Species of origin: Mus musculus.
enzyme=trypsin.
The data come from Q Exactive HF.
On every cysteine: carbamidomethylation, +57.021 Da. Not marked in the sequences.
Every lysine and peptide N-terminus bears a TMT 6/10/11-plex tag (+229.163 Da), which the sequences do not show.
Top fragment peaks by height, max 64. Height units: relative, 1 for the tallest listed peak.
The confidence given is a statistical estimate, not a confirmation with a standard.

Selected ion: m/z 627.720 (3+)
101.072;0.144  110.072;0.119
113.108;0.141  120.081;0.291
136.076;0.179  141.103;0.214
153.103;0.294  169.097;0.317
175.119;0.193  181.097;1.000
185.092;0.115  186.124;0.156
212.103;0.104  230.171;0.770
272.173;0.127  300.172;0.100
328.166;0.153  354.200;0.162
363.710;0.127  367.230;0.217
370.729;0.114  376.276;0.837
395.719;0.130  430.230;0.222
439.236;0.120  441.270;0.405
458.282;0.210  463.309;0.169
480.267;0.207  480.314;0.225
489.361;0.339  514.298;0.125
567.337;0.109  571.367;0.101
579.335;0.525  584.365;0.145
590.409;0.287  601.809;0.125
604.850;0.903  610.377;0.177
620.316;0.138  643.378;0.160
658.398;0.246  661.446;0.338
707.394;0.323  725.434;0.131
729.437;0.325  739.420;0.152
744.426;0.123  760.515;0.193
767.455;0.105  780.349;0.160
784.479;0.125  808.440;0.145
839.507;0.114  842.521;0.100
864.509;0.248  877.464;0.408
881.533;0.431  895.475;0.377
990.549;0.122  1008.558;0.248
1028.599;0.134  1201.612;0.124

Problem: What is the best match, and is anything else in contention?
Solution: YSVQTSLIVATLK
Conf.: very high

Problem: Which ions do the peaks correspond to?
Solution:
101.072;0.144 [immonium Q]  110.072;0.119 [none]
113.108;0.141 [none]  120.081;0.291 [none]
136.076;0.179 [immonium Y]  141.103;0.214 [none]
153.103;0.294 [none]  169.097;0.317 [none]
175.119;0.193 [none]  181.097;1.000 [none]
185.092;0.115 [none]  186.124;0.156 [none]
212.103;0.104 [none]  230.171;0.770 [whole tag]
272.173;0.127 [none]  300.172;0.100 [none]
328.166;0.153 [none]  354.200;0.162 [none]
363.710;0.127 [none]  367.230;0.217 [none]
370.729;0.114 [none]  376.276;0.837 [y1]
395.719;0.130 [none]  430.230;0.222 [int(QTSL)]
439.236;0.120 [none]  441.270;0.405 [none]
458.282;0.210 [none]  463.309;0.169 [none]
480.267;0.207 [b2]  480.314;0.225 [none]
489.361;0.339 [y2]  514.298;0.125 [none]
567.337;0.109 [none]  571.367;0.101 [none]
579.335;0.525 [b3]  584.365;0.145 [none]
590.409;0.287 [y3]  601.809;0.125 [none]
604.850;0.903 [none]  610.377;0.177 [none]
620.316;0.138 [none]  643.378;0.160 [none]
658.398;0.246 [none]  661.446;0.338 [y4]
707.394;0.323 [b4]  725.434;0.131 [none]
729.437;0.325 [none]  739.420;0.152 [none]
744.426;0.123 [none]  760.515;0.193 [y5]
767.455;0.105 [none]  780.349;0.160 [none]
784.479;0.125 [none]  808.440;0.145 [b5]
839.507;0.114 [none]  842.521;0.100 [none]
864.509;0.248 [none]  877.464;0.408 [b6-H2O]
881.533;0.431 [none]  895.475;0.377 [b6]
990.549;0.122 [b7-H2O]  1008.558;0.248 [b7]
1028.599;0.134 [none]  1201.612;0.124 [none]
Looks chimeric with: HLYTLDGGDIINALCFSPNR [z=4] - y1 175.12, b2 480.31, y5 620.32, b3 643.38, b4 744.43, y6 780.35, b9 1201.61